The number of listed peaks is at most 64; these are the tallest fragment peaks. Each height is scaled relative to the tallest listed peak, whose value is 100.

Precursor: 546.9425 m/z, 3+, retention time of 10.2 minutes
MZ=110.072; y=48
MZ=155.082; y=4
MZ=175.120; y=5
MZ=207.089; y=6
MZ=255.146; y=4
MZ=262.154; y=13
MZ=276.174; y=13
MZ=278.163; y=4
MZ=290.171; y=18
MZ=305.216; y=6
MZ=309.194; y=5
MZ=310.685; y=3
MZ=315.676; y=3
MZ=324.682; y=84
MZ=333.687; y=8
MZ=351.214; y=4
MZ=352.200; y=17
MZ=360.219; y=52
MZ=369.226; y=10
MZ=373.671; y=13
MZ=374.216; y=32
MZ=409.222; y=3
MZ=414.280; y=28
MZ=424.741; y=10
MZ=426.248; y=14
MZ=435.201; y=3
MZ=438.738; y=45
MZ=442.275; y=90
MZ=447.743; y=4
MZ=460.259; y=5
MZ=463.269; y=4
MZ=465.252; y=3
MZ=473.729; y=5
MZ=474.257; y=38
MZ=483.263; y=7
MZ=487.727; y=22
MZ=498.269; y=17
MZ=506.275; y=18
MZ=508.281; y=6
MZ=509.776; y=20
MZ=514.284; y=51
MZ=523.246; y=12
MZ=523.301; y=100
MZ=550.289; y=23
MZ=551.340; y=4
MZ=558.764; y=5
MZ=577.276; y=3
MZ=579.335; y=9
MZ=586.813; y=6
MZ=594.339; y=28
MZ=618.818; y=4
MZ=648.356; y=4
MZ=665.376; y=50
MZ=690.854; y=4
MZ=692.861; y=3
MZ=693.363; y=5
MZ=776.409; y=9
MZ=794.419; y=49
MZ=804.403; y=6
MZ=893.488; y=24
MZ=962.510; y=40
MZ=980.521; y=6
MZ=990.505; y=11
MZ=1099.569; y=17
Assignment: [TMTpro]-HHS[Phospho]VEAAPGPPR
ID confidence: very strong, 99%
Modified residues: a TMTpro tag on the N-terminus and phosphorylation on S3 | Calculated mass: 1637.8000 Da | Precursor error: +3.5 ppm | Bond coverage: 10 of 11 | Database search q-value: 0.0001 | Source protein: Protein ELFN1 (Elfn1, Q8C8T7) | Order not fixed by the main ion series: none
Annotation:
MZ=110.072; y=48; id=immonium H
MZ=155.082; y=4; id=int(PG)
MZ=175.120; y=5; id=y1
MZ=207.089; y=6; id=n/a
MZ=255.146; y=4; id=y2-NH3
MZ=262.154; y=13; id=y5^2
MZ=276.174; y=13; id=n/a
MZ=278.163; y=4; id=n/a
MZ=290.171; y=18; id=b2^2
MZ=305.216; y=6; id=intact tag
MZ=309.194; y=5; id=n/a
MZ=310.685; y=3; id=n/a
MZ=315.676; y=3; id=n/a
MZ=324.682; y=84; id=b3-H3PO4^2
MZ=333.687; y=8; id=n/a
MZ=351.214; y=4; id=y3-H2O
MZ=352.200; y=17; id=y3-NH3
MZ=360.219; y=52; id=n/a
MZ=369.226; y=10; id=y3
MZ=373.671; y=13; id=b3^2
MZ=374.216; y=32; id=b4-H3PO4^2
MZ=409.222; y=3; id=y4-NH3
MZ=414.280; y=28; id=a1
MZ=424.741; y=10; id=n/a
MZ=426.248; y=14; id=y4
MZ=435.201; y=3; id=n/a
MZ=438.738; y=45; id=b5-H3PO4^2
MZ=442.275; y=90; id=b1
MZ=447.743; y=4; id=n/a
MZ=460.259; y=5; id=n/a
MZ=463.269; y=4; id=n/a
MZ=465.252; y=3; id=n/a
MZ=473.729; y=5; id=n/a
MZ=474.257; y=38; id=b6-H3PO4^2
MZ=483.263; y=7; id=n/a
MZ=487.727; y=22; id=b5^2
MZ=498.269; y=17; id=n/a
MZ=506.275; y=18; id=y5-NH3
MZ=508.281; y=6; id=n/a
MZ=509.776; y=20; id=b7-H3PO4^2
MZ=514.284; y=51; id=prec-H3PO4^3
MZ=523.246; y=12; id=b6^2
MZ=523.301; y=100; id=y5
MZ=550.289; y=23; id=y11-H3PO4^2
MZ=551.340; y=4; id=a2
MZ=558.764; y=5; id=b7^2
MZ=577.276; y=3; id=n/a
MZ=579.335; y=9; id=b2
MZ=586.813; y=6; id=b9-H3PO4^2
MZ=594.339; y=28; id=y6
MZ=618.818; y=4; id=n/a
MZ=648.356; y=4; id=b3-H3PO4
MZ=665.376; y=50; id=y7
MZ=690.854; y=4; id=n/a
MZ=692.861; y=3; id=n/a
MZ=693.363; y=5; id=n/a
MZ=776.409; y=9; id=y8-H2O
MZ=794.419; y=49; id=y8
MZ=804.403; y=6; id=n/a
MZ=893.488; y=24; id=y9
MZ=962.510; y=40; id=y10-H3PO4
MZ=980.521; y=6; id=n/a
MZ=990.505; y=11; id=n/a
MZ=1099.569; y=17; id=y11-H3PO4

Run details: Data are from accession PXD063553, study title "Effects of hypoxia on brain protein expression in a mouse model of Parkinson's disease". Organism of origin: Mus musculus. The study tests whether chronic continuous hypoxia (11% oxygen) prevents neurodegeneration in a mouse Parkinson's disease model made by intrastriatal injection of alpha-synuclein preformed fibrils, with alpha-synuclein monomer as the control. Substantia nigra proteomes and phosphoproteomes from four groups (monomer or fibril injection, each under normoxia or hypoxia) were quantified by TMTpro multiplexing. Recorded for this sample: strain: C57BL/6J; material: substantia nigra; extract: phosphopeptide enrichment (Fe-NTA); method: TMTpro multiplex, Orbitrap LC-MS/MS; mixed conditions: alpha-synuclein monomer or preformed fibril injection, normoxia (21% oxygen) or hypoxia (11% oxygen). The digest was prepared with trypsin. Fragmentation type: HCD.